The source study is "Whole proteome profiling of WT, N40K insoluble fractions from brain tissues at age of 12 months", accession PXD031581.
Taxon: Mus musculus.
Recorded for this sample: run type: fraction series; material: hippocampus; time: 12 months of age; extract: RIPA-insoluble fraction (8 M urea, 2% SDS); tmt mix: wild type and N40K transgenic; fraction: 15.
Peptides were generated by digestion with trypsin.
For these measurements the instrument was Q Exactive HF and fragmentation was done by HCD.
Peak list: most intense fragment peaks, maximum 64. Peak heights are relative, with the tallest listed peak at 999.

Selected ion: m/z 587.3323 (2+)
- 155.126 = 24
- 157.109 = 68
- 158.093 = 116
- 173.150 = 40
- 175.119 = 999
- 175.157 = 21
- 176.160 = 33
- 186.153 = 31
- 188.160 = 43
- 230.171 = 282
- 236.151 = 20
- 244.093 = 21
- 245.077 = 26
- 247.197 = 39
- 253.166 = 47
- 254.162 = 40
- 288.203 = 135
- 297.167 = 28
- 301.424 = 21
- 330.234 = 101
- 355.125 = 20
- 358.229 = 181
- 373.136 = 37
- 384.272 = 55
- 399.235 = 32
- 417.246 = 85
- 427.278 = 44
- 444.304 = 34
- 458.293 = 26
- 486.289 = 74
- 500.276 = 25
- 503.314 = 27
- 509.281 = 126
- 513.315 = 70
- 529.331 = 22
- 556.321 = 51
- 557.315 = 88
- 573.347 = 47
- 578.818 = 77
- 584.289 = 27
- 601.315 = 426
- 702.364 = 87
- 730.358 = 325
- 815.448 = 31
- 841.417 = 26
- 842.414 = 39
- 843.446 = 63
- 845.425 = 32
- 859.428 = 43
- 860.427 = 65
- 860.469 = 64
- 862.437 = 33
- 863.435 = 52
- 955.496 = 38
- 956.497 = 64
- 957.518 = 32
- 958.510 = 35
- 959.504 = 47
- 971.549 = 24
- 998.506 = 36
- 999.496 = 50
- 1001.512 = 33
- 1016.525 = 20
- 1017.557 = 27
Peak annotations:
- y1-18, 157.109
- y1-17, 158.093
- y1, 175.119
- intact tag, 230.171
- int(QD), 244.093
- int(DE), 245.077
- a1, 330.234
- int(QDE-18), 355.125
- b1, 358.229
- int(QDE), 373.136
- int(EIR), 399.235
- y3-17, 427.278
- y3, 444.304
- a2, 458.293
- b2, 486.289
- b6(2+), 500.276
- y4-17, 556.321
- y4, 573.347
- prec-17(2+), 578.818
- b3-17, 584.289
- b3, 601.315
- a4, 702.364
- b4, 730.358
- a5, 815.448
- b5, 843.446
Possible peptides:
#1 [TMT6plex]-QQDEIRR - 0.98
Modified residues: a TMT 6/10/11-plex tag on the N-terminus; Chemical formula: C45[13C]4H85N16[15N]O16; Intensity explained: 65%; Bonds covered: 6 of 6; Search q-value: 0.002; Protein match: Coronin-2B (Coro2b, Q8BH44); Residues: 445-451; Species: Mus musculus; Neutral mass: 1172.650 Da; Order not shown by the fragments: none